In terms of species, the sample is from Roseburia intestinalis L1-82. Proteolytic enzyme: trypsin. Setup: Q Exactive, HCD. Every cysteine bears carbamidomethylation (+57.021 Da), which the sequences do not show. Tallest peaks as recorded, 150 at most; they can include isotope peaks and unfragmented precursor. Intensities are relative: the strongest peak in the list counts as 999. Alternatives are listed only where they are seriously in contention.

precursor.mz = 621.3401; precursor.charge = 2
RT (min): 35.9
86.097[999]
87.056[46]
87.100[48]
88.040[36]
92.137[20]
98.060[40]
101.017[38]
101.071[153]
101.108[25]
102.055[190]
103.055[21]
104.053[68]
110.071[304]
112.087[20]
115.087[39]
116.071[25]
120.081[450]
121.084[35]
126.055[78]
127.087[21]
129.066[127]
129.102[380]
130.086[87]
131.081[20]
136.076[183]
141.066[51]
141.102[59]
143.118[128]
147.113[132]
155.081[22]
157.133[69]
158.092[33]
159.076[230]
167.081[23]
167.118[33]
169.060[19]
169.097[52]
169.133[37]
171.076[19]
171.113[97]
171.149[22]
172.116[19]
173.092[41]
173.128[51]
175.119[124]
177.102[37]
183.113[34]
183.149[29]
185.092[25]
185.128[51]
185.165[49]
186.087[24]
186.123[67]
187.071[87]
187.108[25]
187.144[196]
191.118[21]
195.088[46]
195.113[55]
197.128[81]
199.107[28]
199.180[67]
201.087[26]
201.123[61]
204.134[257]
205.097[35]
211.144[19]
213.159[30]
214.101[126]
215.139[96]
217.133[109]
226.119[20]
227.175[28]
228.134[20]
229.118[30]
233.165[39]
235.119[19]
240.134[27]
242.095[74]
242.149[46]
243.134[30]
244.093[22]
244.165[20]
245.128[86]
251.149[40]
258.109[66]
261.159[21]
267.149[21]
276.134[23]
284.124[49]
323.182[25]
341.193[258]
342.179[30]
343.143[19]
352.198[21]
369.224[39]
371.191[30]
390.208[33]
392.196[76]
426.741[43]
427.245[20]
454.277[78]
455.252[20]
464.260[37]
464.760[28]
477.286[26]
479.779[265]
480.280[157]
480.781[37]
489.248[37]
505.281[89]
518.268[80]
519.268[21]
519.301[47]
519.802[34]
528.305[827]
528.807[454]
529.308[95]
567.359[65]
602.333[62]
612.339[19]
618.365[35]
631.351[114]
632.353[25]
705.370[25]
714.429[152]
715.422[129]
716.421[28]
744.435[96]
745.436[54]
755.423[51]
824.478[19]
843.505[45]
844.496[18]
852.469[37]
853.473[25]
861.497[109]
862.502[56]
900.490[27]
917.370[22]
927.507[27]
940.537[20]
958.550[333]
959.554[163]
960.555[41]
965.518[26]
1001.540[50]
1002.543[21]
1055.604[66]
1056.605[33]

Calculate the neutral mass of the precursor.
Multiplying (m/z − 1.00728) by 2 gives a neutral mass of 1240.666 Da.

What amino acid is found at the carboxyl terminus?
K, lysine.

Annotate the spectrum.
  86.097 Imm-L/I
  528.305 y9^2+
  528.807 y9^2+ isotope
  120.081 Imm-F
  129.102 y1-18
  958.550 y8
  110.071 Imm-H
  479.779 y8^2+
  341.193 y3
  204.134 y2
  159.076 a2
  959.554 y8 isotope
  480.280 y8^2+ isotope
  714.429 y6
  147.113 y1
  217.133 PF-28 internal
  861.497 y7
  529.308 y9^2+ 2nd isotope
  505.281 PFFI internal
  130.086 y1-17
  187.071 b2
  245.128 PF internal
  454.277 y4
  392.196 PFF internal
  186.123 y2-18
  199.180 II-28 internal
  1055.604 y9
  567.359 y5
  602.333 PPFFI internal
  141.102 AP-28 internal
  862.502 y7 isotope
  195.113 PP internal
  169.097 AP internal
  755.423 PFFIIH internal
  284.124 b3
  87.100 Imm-L/I isotope
  195.088 HG internal
  960.555 y8 2nd isotope
  251.149 IH internal
  233.165 FI-28 internal
  489.248 PPFF internal
  480.781 y8^2+ 2nd isotope
  88.040 a1
  618.365 PFFII internal
  121.084 Imm-F isotope
  167.118 PP-28 internal
  1056.605 y9 isotope
  342.179 PPF internal
  227.175 II internal
  187.108 y2-17
  101.108 Imm-K
  323.182 y3-18
  261.159 FI internal
  169.060 b2-18

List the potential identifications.
#1 DAPPFFIIHGK - 99%
Likely co-fragmented peptide: AVAEMNEGDVVLLQNTR, charge 3, m/z 620.32; its peaks: b2 171.113, y1 175.119, b3 242.149, b4 371.191, y3 390.208, y4 518.268, y5 631.351, y6 744.435, y7 843.505, b9 917.370